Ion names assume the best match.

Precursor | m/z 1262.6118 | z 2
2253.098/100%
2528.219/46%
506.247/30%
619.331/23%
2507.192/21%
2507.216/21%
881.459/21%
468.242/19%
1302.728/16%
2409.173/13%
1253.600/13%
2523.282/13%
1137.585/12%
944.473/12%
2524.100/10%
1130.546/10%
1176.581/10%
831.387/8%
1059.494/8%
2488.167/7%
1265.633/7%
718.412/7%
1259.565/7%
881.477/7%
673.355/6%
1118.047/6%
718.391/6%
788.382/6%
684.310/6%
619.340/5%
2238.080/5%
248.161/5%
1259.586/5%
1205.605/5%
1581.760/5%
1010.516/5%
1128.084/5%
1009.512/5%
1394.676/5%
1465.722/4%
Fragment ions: 248.161 (y2 +TK), 506.247 (y4 +EE), 619.331 (y5 +I), 718.391 (y6 +V), 881.459 (y7 +Y), 1009.512 (y8 +Q), 1137.585 (y9 +Q), 1265.633 (y10 +Q), 1394.676 (y11 +E), 1465.722 (y12 +A), 2253.098 (y19), 1176.581 (y20 2+ +V), 2409.173 (y21 +G), 468.242 (b5), 684.310 (b7 +TD), 831.387 (b8 +F), 944.473 (b9 +L), 1059.494 (b10 +D), 1130.546 (b11 +A), 1259.586 (b12 +E), 1118.047 (y19-H2O 2+), 1253.600 (p-H2O 2+), 673.355 (PVTDFL internal), 1010.516 (y8 isotope)
Likeliest peptide: N[Deamidated]GVPVTDFLDAEQQQYVIEETK - 98%
Modifications: deamidation on N1
Molecular formula: C111H170N26O41
Monoisotopic mass: 2523.2017 Da
Precursor error: +2.9 ppm
Explained intensity: 64%
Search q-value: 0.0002
Protein: Malate dehydrogenase (D1631_07460, A0A3M7LBH1)
Protein positions: 190-211
Taxon: Chryseobacterium nematophagum
Residues whose order the peaks leave open: P4-V5, T6-D7, T21-K22

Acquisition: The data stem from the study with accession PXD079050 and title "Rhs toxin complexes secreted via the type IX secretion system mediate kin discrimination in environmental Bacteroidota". The biological source of the sample is Chryseobacterium nematophagum. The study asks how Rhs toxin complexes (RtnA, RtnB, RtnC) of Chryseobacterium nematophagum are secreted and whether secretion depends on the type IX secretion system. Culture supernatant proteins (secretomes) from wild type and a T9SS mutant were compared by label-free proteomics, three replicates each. Recorded for this sample: material: culture supernatant (secreted proteins); time: overnight culture; extract: TCA precipitation. Peptides were generated by digestion with trypsin. Instrument = timsTOF HT.